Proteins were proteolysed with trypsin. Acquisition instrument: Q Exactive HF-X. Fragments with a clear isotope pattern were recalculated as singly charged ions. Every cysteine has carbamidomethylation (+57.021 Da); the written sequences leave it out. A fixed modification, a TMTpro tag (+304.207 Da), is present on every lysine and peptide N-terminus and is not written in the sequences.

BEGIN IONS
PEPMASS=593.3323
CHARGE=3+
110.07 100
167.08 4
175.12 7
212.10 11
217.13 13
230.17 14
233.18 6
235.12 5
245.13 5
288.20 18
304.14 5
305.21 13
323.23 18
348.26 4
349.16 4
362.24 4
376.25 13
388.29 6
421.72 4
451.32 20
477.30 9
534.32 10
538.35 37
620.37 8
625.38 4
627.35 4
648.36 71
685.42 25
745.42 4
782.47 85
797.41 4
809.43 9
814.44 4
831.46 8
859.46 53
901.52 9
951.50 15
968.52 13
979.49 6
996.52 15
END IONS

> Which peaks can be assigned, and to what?
451.32 (y1 +K), 538.35 (y2 +S), 685.42 (y3 +F), 782.47 (y4 +P), 376.25 (b1 +A), 477.30 (b2 +T), 534.32 (b3 +G), 648.36 (b4 +N), 745.42 (b5 +P), 859.46 (b6 +N), 996.52 (b7 +H), 901.52 (y5-18), 979.49 (b7-17), 348.26 (a1), 620.37 (a4), 831.46 (a6), 968.52 (a7), 212.10 (int. NP), 217.13 (int. PF-28), 235.12 (int. HP), 245.13 (int. PF), 349.16 (int. PNH), 110.07 (immonium H), 305.21 (intact tag)

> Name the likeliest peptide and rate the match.
1. ATGNPNHPFSK, 99%

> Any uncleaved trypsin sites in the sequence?
None were missed.

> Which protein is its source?
Insulin-degrading enzyme (IDE, A0A9F5J2X2), residues 166 to 176.

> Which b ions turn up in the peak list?
b1, b2, b3, b4, b5, b6 and b7.